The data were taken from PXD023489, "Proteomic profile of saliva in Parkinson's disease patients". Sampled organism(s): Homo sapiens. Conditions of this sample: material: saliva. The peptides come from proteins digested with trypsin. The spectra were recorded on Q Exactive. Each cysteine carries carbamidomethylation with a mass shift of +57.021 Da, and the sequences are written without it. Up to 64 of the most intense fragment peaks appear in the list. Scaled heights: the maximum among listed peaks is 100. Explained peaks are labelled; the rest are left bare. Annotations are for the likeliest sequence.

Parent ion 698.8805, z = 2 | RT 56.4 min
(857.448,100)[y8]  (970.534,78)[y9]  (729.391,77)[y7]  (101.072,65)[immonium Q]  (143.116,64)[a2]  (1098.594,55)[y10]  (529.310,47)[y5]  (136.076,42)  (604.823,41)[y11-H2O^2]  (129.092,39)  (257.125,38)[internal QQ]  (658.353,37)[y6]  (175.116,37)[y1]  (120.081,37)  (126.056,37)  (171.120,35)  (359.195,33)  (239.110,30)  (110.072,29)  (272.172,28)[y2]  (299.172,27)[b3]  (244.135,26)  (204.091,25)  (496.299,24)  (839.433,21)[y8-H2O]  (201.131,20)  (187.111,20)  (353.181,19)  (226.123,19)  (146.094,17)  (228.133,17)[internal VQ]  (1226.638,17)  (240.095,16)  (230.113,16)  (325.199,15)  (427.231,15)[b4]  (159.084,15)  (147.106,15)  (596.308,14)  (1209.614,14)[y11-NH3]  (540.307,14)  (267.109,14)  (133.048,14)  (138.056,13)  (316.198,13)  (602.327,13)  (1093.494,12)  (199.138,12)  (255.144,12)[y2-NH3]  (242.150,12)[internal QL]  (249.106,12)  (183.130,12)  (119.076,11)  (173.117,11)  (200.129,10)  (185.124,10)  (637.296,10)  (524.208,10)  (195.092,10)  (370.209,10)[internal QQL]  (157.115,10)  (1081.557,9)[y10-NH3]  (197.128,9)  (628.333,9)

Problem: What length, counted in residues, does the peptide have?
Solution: Residue count: 13.

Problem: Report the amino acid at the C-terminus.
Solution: Arginine (R)

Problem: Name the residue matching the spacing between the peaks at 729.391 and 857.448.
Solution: The spacing comes out at 128.057. That corresponds to glutamine (Q), residue mass 128.059.

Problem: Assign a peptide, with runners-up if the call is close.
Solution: AVQQLQAEGLSPR, probability 99%